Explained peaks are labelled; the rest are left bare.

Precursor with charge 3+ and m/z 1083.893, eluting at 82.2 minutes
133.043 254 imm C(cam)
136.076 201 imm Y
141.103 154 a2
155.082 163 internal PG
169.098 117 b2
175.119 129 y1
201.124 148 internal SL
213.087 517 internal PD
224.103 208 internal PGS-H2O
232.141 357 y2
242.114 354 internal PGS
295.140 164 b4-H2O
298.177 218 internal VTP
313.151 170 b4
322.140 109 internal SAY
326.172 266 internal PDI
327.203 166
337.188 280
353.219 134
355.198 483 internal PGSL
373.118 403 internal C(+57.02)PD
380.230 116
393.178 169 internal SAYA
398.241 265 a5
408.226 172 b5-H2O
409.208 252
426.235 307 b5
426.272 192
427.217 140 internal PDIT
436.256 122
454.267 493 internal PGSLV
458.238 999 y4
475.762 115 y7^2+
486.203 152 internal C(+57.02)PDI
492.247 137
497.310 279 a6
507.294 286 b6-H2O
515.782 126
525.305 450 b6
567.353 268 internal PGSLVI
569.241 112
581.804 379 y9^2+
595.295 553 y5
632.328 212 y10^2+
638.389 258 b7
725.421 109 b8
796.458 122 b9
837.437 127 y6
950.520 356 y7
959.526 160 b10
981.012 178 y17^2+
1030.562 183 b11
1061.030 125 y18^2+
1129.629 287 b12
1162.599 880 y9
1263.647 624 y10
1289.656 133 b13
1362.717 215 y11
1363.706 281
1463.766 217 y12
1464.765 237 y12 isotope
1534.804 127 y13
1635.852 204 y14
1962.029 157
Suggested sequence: APGSLVISAYAVC(+57.02)PDITATVTPDLK(+114.04)HPEGR
ID confidence: firm
Molecular formula: C142H229N39O46S; Explained intensity: 87%; Protein's organism: Homo sapiens; Residues whose order the peaks leave open: A1-P2, G3-S4, P14-I16, P22-D23, P27-E28

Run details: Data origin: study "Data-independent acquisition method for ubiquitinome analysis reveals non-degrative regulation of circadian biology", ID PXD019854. Organism of origin: Homo sapiens. The sample: strain: U2OS; material: cells; treatment: MG132 (proteasome inhibitor); dose: 10 µM; time: 4 h; medium: DMEM with 10% fetal bovine serum; extract: diGly (K-ε-GG) antibody enrichment; fraction: pool P1. Cleaved with trypsin. How were the spectra acquired? On Q Exactive, using HCD.